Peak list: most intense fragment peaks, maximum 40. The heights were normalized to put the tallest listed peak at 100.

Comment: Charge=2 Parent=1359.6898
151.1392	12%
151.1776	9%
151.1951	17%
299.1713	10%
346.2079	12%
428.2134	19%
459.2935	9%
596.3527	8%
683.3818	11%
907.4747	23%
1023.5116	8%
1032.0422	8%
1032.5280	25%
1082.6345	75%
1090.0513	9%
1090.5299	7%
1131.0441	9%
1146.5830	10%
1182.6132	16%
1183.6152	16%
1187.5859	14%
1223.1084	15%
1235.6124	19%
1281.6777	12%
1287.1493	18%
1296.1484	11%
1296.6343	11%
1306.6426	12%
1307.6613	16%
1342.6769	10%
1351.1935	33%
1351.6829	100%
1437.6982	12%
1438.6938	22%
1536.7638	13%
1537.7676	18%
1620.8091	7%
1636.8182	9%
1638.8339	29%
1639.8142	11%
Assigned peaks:
346.2079 → y4
459.2935 → y5
596.3527 → y6
683.3818 → y7
907.4747 → y9
1235.6124 → y13
1306.6426 → y14
1437.6982 → y15
1536.7638 → y16
299.1713 → b3
428.2134 → b4
1182.6132 → b11
1281.6777 → b12
1023.5116 → y21-NH3²⁺
1183.6152 → b11 13C
1537.7676 → y16 13C
Best candidate: NALEIDANNKVVMAGGVDSHSHIAGAK
Certainty: probable, 90%
Next best: n/a
PTMs: none | Monoisotopic mass: 2717.3555 Da | Backbone bonds with an ion: 11 of 26 | Taxon: Methanococcus maripaludis

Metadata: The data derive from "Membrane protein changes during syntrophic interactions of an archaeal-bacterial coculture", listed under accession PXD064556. Species in the dataset: Nitratidesulfovibrio vulgaris str. Hildenborough and Methanococcus maripaludis S2. Conditions of this sample: treatment: monoculture; material: whole cells; medium: CCMA medium, anaerobic, 37 °C; time: stationary phase. The enzyme used for digestion was trypsin. Instrument: Orbitrap Exploris 480; fragmentation: HCD.